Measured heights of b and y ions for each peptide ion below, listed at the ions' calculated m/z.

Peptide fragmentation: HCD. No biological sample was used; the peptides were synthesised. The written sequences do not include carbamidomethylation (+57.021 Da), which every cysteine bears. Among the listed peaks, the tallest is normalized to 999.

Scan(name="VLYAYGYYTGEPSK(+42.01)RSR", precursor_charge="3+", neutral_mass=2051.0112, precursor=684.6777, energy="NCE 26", mz=[213.160, 376.223, 386.725, 447.260, 530.281, 611.812, 693.344, 721.855, 772.442, 803.386, 838.905, 920.437, 976.979], relInt=[120, 40, 10, 20, 20, 50, 60, 320, 10, 460, 410, 999, 80], ann=["b(2)", "b(3)", "y(6)²⁺", "b(4)", "y(9)²⁺", "y(10)²⁺", "y(11)²⁺", "y(12)²⁺", "y(6)", "y(13)²⁺", "y(14)²⁺", "y(15)²⁺", "y(16)²⁺"])

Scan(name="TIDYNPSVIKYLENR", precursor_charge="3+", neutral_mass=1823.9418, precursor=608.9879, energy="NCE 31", mz=[175.119, 215.139, 266.148, 289.162, 330.166, 418.204, 493.229, 531.289, 609.846, 666.867, 694.352, 748.399, 805.912, 1332.727], relInt=[30, 220, 80, 100, 170, 140, 20, 160, 50, 999, 350, 130, 80, 70], ann=["y(1)", "b(2)", "y(4)²⁺", "y(2)", "b(3)", "y(3)", "b(4)", "y(4)", "y(10)²⁺", "y(11)²⁺", "y(5)", "y(12)²⁺", "y(13)²⁺", "y(11)"])

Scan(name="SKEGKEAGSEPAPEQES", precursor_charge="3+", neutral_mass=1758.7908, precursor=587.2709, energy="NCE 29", mz=[106.050, 216.134, 235.092, 345.177, 363.151, 502.238, 530.293, 550.765, 586.283, 589.246, 634.810, 699.331, 730.373, 757.336, 763.360, 787.394, 827.881, 874.427, 1003.469, 1171.559, 1397.654], relInt=[160, 110, 90, 30, 40, 130, 30, 160, 999, 120, 90, 539, 30, 20, 360, 30, 70, 30, 190, 270, 20], ann=["y(1)", "b(2)", "y(2)", "b(3)", "y(3)", "b(10)²⁺", "b(5)", "b(11)²⁺", "b(12)²⁺", "y(5)", "b(13)²⁺", "b(14)²⁺", "b(7)", "y(7)", "b(15)²⁺", "b(8)", "b(16)²⁺", "b(9)", "b(10)", "b(12)", "b(14)"])

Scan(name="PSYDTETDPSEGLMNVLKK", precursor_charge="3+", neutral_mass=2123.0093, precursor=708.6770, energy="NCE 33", mz=[147.113, 185.092, 275.208, 348.155, 366.725, 388.292, 451.778, 463.182, 487.360, 516.299, 559.816, 564.230, 601.403, 608.342, 693.273, 716.379, 732.444, 831.424, 845.528, 888.938, 902.549, 909.347, 970.469, 1013.986, 1031.592, 1118.624, 1215.677, 1330.703, 1431.751], relInt=[460, 999, 470, 150, 40, 370, 120, 819, 140, 70, 70, 280, 390, 899, 350, 40, 609, 90, 150, 60, 829, 949, 60, 40, 360, 430, 579, 100, 80], ann=["y(1)", "b(2)", "y(2)", "b(3)", "y(6)²⁺", "y(3)", "y(8)²⁺", "b(4)", "y(4)", "y(9)²⁺", "y(10)²⁺", "b(5)", "y(5)", "y(11)²⁺", "b(6)", "y(13)²⁺", "y(6)", "y(15)²⁺", "y(7)", "y(16)²⁺", "y(8)", "b(8)", "y(17)²⁺", "y(18)²⁺", "y(9)", "y(10)", "y(11)", "y(12)", "y(13)"])

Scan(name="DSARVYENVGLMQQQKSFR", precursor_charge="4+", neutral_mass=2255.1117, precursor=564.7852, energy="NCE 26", mz=[175.119, 203.066, 351.515, 389.210, 409.219, 411.193, 430.204, 441.240, 461.249, 468.215, 517.749, 526.769, 529.273, 546.259, 583.311, 611.822, 661.356, 665.373, 685.358, 692.336, 718.377, 782.899, 793.432, 821.379, 921.490, 935.422, 1091.512], relInt=[10, 20, 10, 10, 20, 30, 20, 20, 30, 90, 60, 270, 30, 10, 120, 999, 80, 20, 40, 50, 70, 10, 20, 60, 10, 190, 10], ann=["y(1)", "b(2)", "y(8)³⁺", "y(9)³⁺", "y(3)", "b(7)²⁺", "b(4)", "y(11)³⁺", "y(7)²⁺", "b(8)²⁺", "b(9)²⁺", "y(8)²⁺", "b(5)", "b(10)²⁺", "y(9)²⁺", "y(10)²⁺", "y(11)²⁺", "y(5)", "y(17)³⁺", "b(6)", "y(12)²⁺", "y(13)²⁺", "y(6)", "b(7)", "y(7)", "b(8)", "b(10)"])

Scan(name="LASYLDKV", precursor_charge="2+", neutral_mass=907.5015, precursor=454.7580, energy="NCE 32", mz=[118.086, 185.128, 246.181, 272.160, 319.181, 361.208, 396.219, 435.224, 474.292, 637.356, 724.388, 791.430, 795.425], relInt=[70, 899, 759, 130, 30, 709, 20, 100, 609, 280, 999, 20, 649], ann=["y(1)", "b(2)", "y(2)", "b(3)", "y(5)²⁺", "y(3)", "b(7)²⁺", "b(4)", "y(4)", "y(5)", "y(6)", "b(7)", "y(7)"])

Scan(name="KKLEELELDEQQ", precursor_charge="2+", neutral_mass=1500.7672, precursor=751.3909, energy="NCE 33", mz=[147.076, 257.197, 275.135, 370.281, 371.229, 404.178, 435.750, 492.292, 499.324, 519.205, 549.806, 614.327, 628.366, 632.289, 678.356, 687.343, 741.451, 870.493, 983.577, 1098.604, 1227.647, 1355.705], relInt=[999, 140, 190, 120, 30, 20, 40, 20, 110, 30, 240, 160, 170, 30, 110, 30, 220, 270, 230, 280, 230, 90], ann=["y(1)", "b(2)", "y(2)", "b(3)", "b(6)²⁺", "y(3)", "b(7)²⁺", "b(8)²⁺", "b(4)", "y(4)", "b(9)²⁺", "b(10)²⁺", "b(5)", "y(5)", "b(11)²⁺", "y(11)²⁺", "b(6)", "b(7)", "b(8)", "b(9)", "b(10)", "b(11)"])

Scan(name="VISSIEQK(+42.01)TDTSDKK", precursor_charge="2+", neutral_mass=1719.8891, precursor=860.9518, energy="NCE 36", mz=[147.113, 213.160, 275.208, 300.192, 387.224, 477.267, 578.314, 693.341, 794.389, 964.495, 1092.553, 1221.596, 1334.680, 1508.744], relInt=[140, 999, 579, 140, 200, 340, 819, 559, 789, 779, 260, 849, 120, 729], ann=["y(1)", "b(2)", "y(2)", "b(3)", "b(4)", "y(4)", "y(5)", "y(6)", "y(7)", "y(8)", "y(9)", "y(10)", "y(11)", "y(13)"])

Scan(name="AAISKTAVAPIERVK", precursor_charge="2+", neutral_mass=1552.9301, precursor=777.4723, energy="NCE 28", mz=[256.166, 343.198, 402.282, 471.293, 572.340, 606.377, 643.377, 649.893, 654.885, 704.420, 706.435, 741.462, 742.446, 812.499, 813.483, 911.567, 982.604, 1083.652, 1211.747, 1298.779], relInt=[143, 285, 71, 143, 214, 143, 214, 357, 71, 143, 143, 642, 357, 785, 285, 500, 500, 999, 143, 143], ann=["b(3)", "b(4)", "y(3)", "b(5)", "b(6)", "y(11)²⁺", "b(7)", "y(12)²⁺", "b(13)²⁺", "b(14)²⁺", "y(13)²⁺", "y(6)", "b(8)", "y(7)", "b(9)", "y(8)", "y(9)", "y(10)", "y(11)", "y(12)"])

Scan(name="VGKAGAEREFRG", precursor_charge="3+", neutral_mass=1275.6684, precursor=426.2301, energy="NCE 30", mz=[157.097, 332.680, 356.229, 379.209, 432.720, 461.230, 496.749, 508.251, 560.797, 589.307], relInt=[30, 20, 20, 60, 10, 180, 699, 10, 210, 999], ann=["b(2)", "y(5)²⁺", "b(4)", "y(3)", "y(7)²⁺", "y(8)²⁺", "y(9)²⁺", "y(4)", "y(10)²⁺", "y(11)²⁺"])